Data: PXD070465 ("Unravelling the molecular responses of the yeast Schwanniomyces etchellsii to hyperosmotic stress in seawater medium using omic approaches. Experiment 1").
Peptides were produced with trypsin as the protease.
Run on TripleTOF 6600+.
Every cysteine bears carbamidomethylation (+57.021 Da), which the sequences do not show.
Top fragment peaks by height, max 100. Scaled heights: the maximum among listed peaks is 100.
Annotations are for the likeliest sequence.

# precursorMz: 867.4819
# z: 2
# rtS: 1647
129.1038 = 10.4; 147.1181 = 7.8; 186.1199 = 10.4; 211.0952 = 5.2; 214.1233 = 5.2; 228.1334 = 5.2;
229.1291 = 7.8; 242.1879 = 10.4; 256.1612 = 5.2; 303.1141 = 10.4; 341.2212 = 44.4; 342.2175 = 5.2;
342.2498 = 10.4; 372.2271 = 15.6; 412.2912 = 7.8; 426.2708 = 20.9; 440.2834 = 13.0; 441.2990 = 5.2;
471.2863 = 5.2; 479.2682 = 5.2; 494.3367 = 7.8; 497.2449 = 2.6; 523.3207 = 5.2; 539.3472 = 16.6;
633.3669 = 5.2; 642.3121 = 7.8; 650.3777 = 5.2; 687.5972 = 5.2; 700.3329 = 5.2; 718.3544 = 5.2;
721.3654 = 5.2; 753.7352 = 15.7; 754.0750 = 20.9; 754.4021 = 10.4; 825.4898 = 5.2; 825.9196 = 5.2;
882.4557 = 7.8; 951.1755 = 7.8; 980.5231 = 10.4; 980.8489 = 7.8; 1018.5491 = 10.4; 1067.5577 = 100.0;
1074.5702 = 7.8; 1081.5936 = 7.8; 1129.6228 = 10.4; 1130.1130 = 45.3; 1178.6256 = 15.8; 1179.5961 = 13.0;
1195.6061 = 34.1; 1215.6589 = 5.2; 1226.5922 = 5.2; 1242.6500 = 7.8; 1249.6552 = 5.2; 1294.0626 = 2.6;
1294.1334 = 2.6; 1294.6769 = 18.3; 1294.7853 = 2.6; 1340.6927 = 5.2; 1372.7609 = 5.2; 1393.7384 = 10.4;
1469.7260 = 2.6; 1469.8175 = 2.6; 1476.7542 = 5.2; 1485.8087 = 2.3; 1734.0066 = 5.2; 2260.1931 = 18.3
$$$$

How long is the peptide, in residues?
The peptide is 15 residues long.

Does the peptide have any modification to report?
None.

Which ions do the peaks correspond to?
479.2682 → y4
642.3121 → y5
1067.5577 → y9
1195.6061 → y10
1294.6769 → y11
1393.7384 → y12
754.4021 → y13^2
341.2212 → b3
440.2834 → b4
539.3472 → b5
650.3777 → b6-17
412.2912 → a4
426.2708 → int LNVV

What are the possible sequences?
LLNVVQPTNIYFGQK - 0.99